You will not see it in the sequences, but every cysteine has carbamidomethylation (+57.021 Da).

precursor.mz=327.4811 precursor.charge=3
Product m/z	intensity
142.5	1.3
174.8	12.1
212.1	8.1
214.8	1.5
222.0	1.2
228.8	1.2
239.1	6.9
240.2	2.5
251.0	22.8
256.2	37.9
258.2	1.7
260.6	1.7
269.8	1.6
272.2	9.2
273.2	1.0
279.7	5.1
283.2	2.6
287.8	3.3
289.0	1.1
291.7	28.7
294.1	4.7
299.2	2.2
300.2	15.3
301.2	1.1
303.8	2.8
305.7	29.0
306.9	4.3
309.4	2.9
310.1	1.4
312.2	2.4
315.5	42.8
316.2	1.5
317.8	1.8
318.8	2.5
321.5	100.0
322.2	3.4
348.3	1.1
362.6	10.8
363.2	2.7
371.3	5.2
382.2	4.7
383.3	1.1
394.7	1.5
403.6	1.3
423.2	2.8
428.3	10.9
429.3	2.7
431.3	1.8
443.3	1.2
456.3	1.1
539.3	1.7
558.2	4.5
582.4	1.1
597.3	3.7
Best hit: THFGDTM(+15.99)R
Est. probability: 95%
Theoretical neutral mass: 979.4182 Da
Precursor mass error: +3.4 ppm
Intensity explained: 33%
Bond coverage: 3 of 7
Order not shown by the fragments: T1-H2, F3-D5, M7-R8
Ion assignments:
y3++	212.1
b2	239.1
b5++	279.7
precursor-H2O+++	321.5
y2	322.2
y6-H2O++	362.6
y3	423.2
b5	558.2

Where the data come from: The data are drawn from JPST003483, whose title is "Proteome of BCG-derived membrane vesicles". Sample origin: Mycobacterium tuberculosis variant bovis BCG. Conditions of this sample: strain: BCG; material: membrane vesicles; extract: SDS-PAGE in-gel tryptic digest. The peptides come from proteins digested with trypsin. The instrument used was LTQ Orbitrap Velos Pro. Expect fragment mass errors of up to 0.5 m/z.